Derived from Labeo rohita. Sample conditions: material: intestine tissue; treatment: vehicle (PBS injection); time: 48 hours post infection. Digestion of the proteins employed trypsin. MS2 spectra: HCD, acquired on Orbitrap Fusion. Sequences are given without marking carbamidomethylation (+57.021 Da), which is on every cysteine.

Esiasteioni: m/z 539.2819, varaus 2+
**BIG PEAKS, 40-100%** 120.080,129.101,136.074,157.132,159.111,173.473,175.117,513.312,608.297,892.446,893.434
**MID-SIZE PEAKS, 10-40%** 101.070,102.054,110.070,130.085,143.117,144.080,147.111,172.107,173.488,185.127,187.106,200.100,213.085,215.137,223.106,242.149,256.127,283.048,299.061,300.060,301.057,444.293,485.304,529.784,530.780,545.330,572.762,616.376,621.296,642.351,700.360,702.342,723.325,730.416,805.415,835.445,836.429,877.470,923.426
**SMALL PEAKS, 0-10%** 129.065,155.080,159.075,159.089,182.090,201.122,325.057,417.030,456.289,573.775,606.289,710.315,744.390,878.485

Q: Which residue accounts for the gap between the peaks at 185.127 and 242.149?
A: Measured gap 57.022 versus residue mass 57.021: a match to glycine (G).

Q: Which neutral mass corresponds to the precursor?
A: First m/z − 1.00728, then × 2: 1076.549 Da.

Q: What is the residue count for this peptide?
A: Residue count: 10.

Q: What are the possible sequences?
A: AIGIDPNYSK
Posterior probability: 99%

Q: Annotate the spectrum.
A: 147.111 y1, 608.297 y5, 723.325 y6, 893.434 y8, 185.127 b2, 242.149 b3, 129.101 y1-18, 130.085 y1-17, 157.132 a2, 136.074 immonium Y